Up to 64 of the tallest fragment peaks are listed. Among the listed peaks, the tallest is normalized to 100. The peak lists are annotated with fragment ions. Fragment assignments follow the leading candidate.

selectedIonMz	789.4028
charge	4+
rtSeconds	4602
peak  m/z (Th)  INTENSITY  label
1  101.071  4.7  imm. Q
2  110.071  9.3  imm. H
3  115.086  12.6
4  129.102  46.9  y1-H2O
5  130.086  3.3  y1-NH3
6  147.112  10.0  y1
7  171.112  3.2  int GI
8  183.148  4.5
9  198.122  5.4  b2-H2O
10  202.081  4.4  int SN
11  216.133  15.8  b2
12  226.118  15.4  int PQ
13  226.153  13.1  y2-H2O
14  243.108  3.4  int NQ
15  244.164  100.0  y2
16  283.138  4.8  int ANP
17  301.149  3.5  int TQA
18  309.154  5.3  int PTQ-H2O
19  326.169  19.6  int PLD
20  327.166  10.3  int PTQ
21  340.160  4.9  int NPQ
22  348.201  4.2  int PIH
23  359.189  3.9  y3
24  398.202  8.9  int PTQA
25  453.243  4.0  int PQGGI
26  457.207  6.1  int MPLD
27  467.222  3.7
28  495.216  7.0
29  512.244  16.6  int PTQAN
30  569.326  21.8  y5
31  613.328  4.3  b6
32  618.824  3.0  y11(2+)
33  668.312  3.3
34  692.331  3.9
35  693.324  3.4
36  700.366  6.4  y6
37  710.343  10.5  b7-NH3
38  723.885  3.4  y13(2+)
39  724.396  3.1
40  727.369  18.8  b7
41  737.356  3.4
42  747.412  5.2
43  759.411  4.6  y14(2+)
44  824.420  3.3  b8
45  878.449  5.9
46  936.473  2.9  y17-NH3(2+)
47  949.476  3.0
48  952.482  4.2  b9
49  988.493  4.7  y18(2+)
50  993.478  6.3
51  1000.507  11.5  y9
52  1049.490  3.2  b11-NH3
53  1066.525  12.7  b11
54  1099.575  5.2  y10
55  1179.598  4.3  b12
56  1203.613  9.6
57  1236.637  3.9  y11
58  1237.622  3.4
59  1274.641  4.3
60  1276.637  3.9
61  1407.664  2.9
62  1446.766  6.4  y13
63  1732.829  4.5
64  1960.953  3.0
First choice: SKPTQANPQGGISNQEAPIHVSNVMPLDPK
Confidence: very high, 99%
Alternative assignments: none in contention
Modified residues: none
Elemental formula: C135H220N40O45S
Theoretical neutral mass: 3153.5877 Da
Matched intensity: 83%
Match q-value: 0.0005
Protein match: Large ribosomal subunit protein uL24 (rplX, P0CI78)
Location: 45-74
Species: Bacillus subtilis
Cleavage: one end was not made by the enzyme
Order taken from the database: S1-K2, P3-A6, S13-E16, P18-I19, S22-V24, P26-L27

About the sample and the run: The sample was sourced from Bacillus subtilis subsp. subtilis str. 168. Experimental condition: strain: 168 trp+; material: cells (intracellular proteins); extract: Lys-C digest; method: Q Exactive, HCD. Fragmentation was carried out by HCD.